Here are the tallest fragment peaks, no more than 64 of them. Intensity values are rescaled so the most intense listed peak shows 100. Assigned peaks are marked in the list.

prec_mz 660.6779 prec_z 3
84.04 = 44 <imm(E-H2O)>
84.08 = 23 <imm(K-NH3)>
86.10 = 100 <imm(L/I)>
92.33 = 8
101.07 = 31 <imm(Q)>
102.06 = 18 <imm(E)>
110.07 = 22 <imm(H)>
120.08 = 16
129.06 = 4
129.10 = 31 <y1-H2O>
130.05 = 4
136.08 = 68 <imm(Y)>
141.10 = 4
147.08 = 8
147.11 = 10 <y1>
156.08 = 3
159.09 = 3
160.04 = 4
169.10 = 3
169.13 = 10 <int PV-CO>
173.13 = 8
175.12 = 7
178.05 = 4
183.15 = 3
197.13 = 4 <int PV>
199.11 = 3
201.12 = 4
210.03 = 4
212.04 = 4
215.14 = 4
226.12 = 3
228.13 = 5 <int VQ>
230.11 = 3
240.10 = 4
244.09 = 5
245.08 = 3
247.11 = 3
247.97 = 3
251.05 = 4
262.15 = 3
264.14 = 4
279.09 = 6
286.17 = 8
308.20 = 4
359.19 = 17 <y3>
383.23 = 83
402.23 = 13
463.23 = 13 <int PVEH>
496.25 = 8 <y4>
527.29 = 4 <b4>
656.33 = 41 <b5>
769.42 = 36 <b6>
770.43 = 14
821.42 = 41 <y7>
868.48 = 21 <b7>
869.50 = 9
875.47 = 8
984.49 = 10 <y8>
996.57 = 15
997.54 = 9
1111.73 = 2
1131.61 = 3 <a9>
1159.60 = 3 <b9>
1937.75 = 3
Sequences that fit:
1. RELQELVQYPVEHPDK, 99%
Matched intensity: 65% | Bonds covered: 9 of 15 | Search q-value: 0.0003 | Protein match: Transitional endoplasmic reticulum ATPase (Vcp, Q01853) | Species: Mus musculus | Neutral mass: 1979.012 Da

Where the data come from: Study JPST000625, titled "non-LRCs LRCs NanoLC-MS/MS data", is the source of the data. The analysed material came from Mus musculus. Sample details: material: neural progenitor cells (CD133+CD24–), lateral ganglionic eminence; genotype: Tet-on H2B-GFP transgenic; treatment: doxycycline pulse at E9.5; time: embryonic day 17.5. Protease: trypsin. Mass spectrometer: Q Exactive.